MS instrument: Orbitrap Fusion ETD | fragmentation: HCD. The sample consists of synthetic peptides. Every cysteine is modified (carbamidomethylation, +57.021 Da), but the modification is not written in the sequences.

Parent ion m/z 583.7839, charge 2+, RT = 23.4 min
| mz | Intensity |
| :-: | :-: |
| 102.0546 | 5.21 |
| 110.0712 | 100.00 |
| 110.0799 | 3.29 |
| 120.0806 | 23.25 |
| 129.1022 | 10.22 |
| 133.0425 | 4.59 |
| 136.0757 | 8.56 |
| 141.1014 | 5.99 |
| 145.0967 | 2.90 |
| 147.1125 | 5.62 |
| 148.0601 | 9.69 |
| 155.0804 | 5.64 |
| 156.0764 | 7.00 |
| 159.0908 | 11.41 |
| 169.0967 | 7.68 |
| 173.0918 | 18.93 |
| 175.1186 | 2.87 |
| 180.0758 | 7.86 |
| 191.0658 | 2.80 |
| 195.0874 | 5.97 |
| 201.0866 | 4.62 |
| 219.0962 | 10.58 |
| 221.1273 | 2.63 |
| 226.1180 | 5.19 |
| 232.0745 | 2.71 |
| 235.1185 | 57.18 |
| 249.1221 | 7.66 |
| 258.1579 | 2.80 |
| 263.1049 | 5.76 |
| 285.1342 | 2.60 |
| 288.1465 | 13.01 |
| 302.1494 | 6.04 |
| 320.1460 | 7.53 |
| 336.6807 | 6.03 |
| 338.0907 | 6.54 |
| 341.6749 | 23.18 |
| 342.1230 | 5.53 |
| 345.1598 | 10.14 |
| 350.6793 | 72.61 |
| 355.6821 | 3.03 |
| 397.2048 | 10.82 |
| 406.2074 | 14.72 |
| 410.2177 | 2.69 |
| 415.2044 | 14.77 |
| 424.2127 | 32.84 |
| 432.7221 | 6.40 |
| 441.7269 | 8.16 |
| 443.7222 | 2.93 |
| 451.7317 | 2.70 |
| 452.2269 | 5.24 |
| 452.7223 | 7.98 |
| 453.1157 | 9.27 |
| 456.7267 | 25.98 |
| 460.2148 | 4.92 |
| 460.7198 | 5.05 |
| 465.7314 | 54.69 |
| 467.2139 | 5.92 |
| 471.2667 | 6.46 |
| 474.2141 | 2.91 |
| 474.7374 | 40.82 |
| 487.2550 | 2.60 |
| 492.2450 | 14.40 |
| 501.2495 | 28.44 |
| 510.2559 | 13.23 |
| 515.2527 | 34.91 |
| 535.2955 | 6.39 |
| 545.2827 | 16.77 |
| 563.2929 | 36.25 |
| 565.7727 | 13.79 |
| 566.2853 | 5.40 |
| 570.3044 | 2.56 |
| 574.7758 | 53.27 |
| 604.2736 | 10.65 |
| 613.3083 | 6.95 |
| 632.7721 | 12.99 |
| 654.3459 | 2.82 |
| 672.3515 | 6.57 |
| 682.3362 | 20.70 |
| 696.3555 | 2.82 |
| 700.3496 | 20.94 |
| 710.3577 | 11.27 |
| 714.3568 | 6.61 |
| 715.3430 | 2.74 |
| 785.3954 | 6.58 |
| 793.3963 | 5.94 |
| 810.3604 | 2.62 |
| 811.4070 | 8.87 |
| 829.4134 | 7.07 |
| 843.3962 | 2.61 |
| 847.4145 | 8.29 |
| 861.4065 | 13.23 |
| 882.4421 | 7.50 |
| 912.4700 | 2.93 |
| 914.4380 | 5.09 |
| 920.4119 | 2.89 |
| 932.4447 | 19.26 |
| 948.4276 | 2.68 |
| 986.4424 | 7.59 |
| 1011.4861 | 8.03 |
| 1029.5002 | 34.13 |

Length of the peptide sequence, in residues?
Residues: 11.

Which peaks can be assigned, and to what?
148.0601	y1
219.0962	y2
320.1460	y3
467.2139	y4
604.2736	y5
861.4065	y8
932.4447	y9
1029.5002	y10
515.2527	y10++
235.1185	b2
563.2929	b6
700.3496	b7
350.6793	b7++
847.4145	b8
424.2127	b8++
474.7374	b9++
510.2559	b10++
201.0866	y2-H2O
843.3962	y8-H2O
914.4380	y9-H2O
1011.4861	y10-H2O
288.1465	b3-H2O
545.2827	b6-H2O
682.3362	b7-H2O
341.6749	b7-H2O++
829.4134	b8-H2O
415.2044	b8-H2O++
465.7314	b9-H2O++
501.2495	b10-H2O++
535.2955	a6
672.3515	a7
574.7758	precursor-H2O++
141.1014	int PA-CO
145.0967	int TA-CO
155.0804	int TA-H2O
169.0967	int PA
173.0918	int TA
221.1273	int FT-CO
226.1180	int PAG
249.1221	int FT
285.1342	int HF
102.0546	imm(E)
110.0712	imm(H)
120.0806	imm(F)

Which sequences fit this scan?
- HPAGSLHFTAE (prob. 99%)

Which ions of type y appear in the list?
y1, y2, y3, y4, y5, y8, y9 and y10.

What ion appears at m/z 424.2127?
The peak at m/z 424.2127 comes from b8++, that is, the first 8 residues (HPAGSLHF), charge 2+.